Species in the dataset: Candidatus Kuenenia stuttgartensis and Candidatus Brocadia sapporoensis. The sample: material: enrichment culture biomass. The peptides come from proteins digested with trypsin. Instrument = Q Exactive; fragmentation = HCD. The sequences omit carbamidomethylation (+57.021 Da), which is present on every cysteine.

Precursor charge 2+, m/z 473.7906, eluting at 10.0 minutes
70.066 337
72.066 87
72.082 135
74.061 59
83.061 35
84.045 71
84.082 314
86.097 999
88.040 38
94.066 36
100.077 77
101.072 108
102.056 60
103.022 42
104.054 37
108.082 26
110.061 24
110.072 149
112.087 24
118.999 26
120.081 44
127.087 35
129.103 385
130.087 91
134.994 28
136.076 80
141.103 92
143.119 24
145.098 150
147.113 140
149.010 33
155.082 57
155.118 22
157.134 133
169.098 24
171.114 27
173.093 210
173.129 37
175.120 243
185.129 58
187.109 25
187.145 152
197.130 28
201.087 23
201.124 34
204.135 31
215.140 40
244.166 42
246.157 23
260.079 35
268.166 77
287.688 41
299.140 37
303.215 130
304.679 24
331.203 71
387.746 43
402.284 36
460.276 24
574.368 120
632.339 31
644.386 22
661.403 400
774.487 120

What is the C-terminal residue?
Arginine (R).

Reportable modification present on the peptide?
Modifications to report: none.

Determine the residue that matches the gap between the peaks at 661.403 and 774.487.
Peak-to-peak difference 113.084; matches leucine or isoleucine (L/I), residue mass 113.084.

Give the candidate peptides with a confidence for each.
- ATISTAVKR [near certain, 99%]

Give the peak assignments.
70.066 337 n/a
72.066 87 n/a
72.082 135 imm V
74.061 59 imm T
83.061 35 n/a
84.045 71 n/a
84.082 314 imm K-NH3
86.097 999 imm L/I
88.040 38 n/a
94.066 36 n/a
100.077 77 n/a
101.072 108 n/a
102.056 60 n/a
103.022 42 n/a
104.054 37 n/a
108.082 26 n/a
110.061 24 n/a
110.072 149 n/a
112.087 24 imm R-NH3
118.999 26 n/a
120.081 44 n/a
127.087 35 n/a
129.103 385 n/a
130.087 91 n/a
134.994 28 n/a
136.076 80 n/a
141.103 92 n/a
143.119 24 int(AV-CO)
145.098 150 a2
147.113 140 n/a
149.010 33 n/a
155.082 57 b2-H2O
155.118 22 n/a
157.134 133 n/a
169.098 24 n/a
171.114 27 int(AV)
173.093 210 b2
173.129 37 int(IS-CO)
175.120 243 y1
185.129 58 n/a
187.109 25 n/a
187.145 152 int(TI-CO)
197.130 28 int(TI-H2O)
201.087 23 n/a
201.124 34 int(IS)
204.135 31 n/a
215.140 40 int(TI)
244.166 42 n/a
246.157 23 n/a
260.079 35 n/a
268.166 77 b3-H2O
287.688 41 y5²⁺
299.140 37 n/a
303.215 130 y2
304.679 24 n/a
331.203 71 y6²⁺
387.746 43 y7²⁺
402.284 36 y3
460.276 24 n/a
574.368 120 y5
632.339 31 n/a
644.386 22 n/a
661.403 400 y6
774.487 120 y7

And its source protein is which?
PDZ domain-containing protein (KSMBR1_3243, Q1PUT2, Kuenenia stuttgartiensis), residues 662 to 670.

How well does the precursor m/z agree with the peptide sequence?
Calculated m/z 473.7876 implies an error of +6.2 ppm.

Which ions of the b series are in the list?
b2.

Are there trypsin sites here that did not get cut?
The peptide has 1, after K8.